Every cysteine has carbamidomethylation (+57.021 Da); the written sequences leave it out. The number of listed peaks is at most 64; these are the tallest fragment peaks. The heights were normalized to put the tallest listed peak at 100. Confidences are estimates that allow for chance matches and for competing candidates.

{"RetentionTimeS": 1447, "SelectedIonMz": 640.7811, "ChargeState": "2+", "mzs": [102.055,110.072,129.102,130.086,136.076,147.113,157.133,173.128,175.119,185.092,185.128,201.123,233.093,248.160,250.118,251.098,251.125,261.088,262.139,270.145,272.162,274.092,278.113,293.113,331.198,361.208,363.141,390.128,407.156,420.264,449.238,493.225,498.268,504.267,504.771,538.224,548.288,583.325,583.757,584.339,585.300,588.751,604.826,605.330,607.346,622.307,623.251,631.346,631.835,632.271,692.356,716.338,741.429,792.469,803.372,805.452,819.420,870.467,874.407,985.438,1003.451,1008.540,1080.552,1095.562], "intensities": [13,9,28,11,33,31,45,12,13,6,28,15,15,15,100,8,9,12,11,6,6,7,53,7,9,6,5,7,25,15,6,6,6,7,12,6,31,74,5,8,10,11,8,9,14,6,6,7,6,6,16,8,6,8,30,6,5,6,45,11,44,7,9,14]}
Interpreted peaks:
* 102.055 = imm. E
* 110.072 = imm. H
* 129.102 = y1-H2O
* 130.086 = y1-NH3
* 136.076 = imm. Y
* 147.113 = y1
* 250.118 = a2
* 261.088 = b2-NH3
* 262.139 = y2
* 278.113 = b2
* 293.113 = internal YE
* 361.208 = y3
* 390.128 = b3-NH3
* 407.156 = b3
* 493.225 = y9-H2O 2+
* 498.268 = y4
* 583.757 = y10 2+
* 585.300 = y5
* 632.271 = precursor-NH3 2+
* 716.338 = y6
* 803.372 = y7
* 874.407 = y8
* 985.438 = y9-H2O
* 1003.451 = y9
Leading candidate: NYEASMSHVDK (confident)
Chemical formula: C53H81N15O20S | Share of listed intensity explained: 51% | Cleavages seen: 10 of 10 | Taxon: Homo sapiens | Residues the ladder does not order: none
Probably co-isolated: ALSSEGKPYVTK, 2+, precursor 640.35. Ions: b2 185.128, y2 248.160, b3 272.162, y5 607.346, y9 1008.540, y10 1095.562

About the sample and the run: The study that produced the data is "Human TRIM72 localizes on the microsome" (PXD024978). Sample origin: Homo sapiens. Recorded for this sample: strain: HEK293T; material: TRIM72-bound microvesicle fraction (size exclusion chromatography); genotype: overexpression of 2xStrep-tagged human TRIM72; time: 48 h after transfection; extract: streptactin affinity purification and size exclusion fraction, FASP digest. The proteins were cleaved with trypsin. Fragment spectra were generated by HCD and measured on Q Exactive.